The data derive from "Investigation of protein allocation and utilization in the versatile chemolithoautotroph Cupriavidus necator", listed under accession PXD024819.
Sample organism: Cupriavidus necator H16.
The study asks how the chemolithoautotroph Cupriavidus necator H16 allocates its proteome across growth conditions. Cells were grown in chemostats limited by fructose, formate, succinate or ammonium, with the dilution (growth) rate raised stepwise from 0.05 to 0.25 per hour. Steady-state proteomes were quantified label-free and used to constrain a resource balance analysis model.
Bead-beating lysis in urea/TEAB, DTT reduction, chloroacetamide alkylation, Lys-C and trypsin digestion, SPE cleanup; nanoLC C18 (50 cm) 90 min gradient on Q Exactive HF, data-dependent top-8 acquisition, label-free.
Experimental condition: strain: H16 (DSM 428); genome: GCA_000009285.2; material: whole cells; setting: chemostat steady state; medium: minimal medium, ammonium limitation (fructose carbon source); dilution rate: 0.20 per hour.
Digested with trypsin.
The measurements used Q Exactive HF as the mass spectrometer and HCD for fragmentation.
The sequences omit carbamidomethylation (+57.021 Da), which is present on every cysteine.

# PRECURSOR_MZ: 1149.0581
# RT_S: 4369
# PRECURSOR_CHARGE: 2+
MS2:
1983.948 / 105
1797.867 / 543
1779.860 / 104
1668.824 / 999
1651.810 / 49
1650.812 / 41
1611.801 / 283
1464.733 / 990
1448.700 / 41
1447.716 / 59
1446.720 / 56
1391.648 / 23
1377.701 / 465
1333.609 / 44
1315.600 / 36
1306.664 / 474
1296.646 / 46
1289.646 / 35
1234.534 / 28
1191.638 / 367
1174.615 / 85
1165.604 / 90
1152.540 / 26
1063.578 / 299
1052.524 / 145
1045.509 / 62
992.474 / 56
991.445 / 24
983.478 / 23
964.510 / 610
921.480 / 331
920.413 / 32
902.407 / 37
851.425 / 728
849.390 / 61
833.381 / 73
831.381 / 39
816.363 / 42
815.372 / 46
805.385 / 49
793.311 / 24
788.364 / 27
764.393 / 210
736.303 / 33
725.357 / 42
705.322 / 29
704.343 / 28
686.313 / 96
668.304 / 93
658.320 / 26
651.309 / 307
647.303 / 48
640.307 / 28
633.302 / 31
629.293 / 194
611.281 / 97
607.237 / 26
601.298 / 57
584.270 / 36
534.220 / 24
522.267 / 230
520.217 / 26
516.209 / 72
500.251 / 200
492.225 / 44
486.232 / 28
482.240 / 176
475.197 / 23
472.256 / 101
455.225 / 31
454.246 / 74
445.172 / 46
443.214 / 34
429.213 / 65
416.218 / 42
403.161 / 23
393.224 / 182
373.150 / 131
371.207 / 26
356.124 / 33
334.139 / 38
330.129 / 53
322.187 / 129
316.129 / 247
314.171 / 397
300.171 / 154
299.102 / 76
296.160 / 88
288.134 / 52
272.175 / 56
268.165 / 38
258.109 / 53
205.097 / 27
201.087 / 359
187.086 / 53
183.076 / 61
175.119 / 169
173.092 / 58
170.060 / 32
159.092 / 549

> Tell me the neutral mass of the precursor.
Subtract 1.00728 from the m/z and multiply the result by 2: 2296.102 Da.

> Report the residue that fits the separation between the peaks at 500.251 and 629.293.
The spacing of 129.042 matches glutamate (E), whose residue mass is 129.043.

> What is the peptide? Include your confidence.
EALWEGFSADQVLSLEEAFR
Conf.: confident

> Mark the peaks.
immonium W: 159.092
a2: 173.092
y1: 175.119
b2-H2O: 183.076
b2: 201.087
internal-GF: 205.097
internal-LW-CO: 272.175
internal-WE-CO: 288.134
b3-H2O: 296.160
internal-LW: 300.171
b3: 314.171
internal-WE: 316.129
y2: 322.187
internal-EEA: 330.129
internal-EGF: 334.139
internal-ALW: 371.207
internal-WEG: 373.150
y3: 393.224
internal-LWE: 429.213
internal-LEEA: 443.214
a4: 472.256
b4-H2O: 482.240
internal-LWEG: 486.232
b4: 500.251
internal-WEGF: 520.217
y4: 522.267
a5: 601.298
b5-H2O: 611.281
b5: 629.293
y5-H2O: 633.302
y5: 651.309
a6: 658.320
b6-H2O: 668.304
b6: 686.313
y6: 764.393
a7: 805.385
b7-H2O: 815.372
b7: 833.381
y7: 851.425
b8-H2O: 902.407
b8: 920.413
y8: 964.510
y17-H2O^2+: 983.478
b9: 991.445
y17^2+: 992.474
y9: 1063.578
y10-NH3: 1174.615
y10: 1191.638
b11: 1234.534
y11-NH3: 1289.646
y11: 1306.664
b12-H2O: 1315.600
b12: 1333.609
y12: 1377.701
y13-H2O: 1446.720
y13-NH3: 1447.716
y13: 1464.733
y14: 1611.801
y15-H2O: 1650.812
y15-NH3: 1651.810
y15: 1668.824
y16-H2O: 1779.860
y16: 1797.867
y17: 1983.948

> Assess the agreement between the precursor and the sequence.
Calculated m/z: 1149.0579; error: +0.2 ppm.

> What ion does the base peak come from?
m/z 1668.824 is assigned as y15, that is, the last 15 residues (GFSADQVLSLEEAFR), charge 1+.

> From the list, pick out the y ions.
y1, y2, y3, y4, y5, y6, y7, y8, y9, y10, y11, y12, y13, y14, y15, y16 and y17.

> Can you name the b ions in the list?
b2, b3, b4, b5, b6, b7, b8, b9, b11 and b12.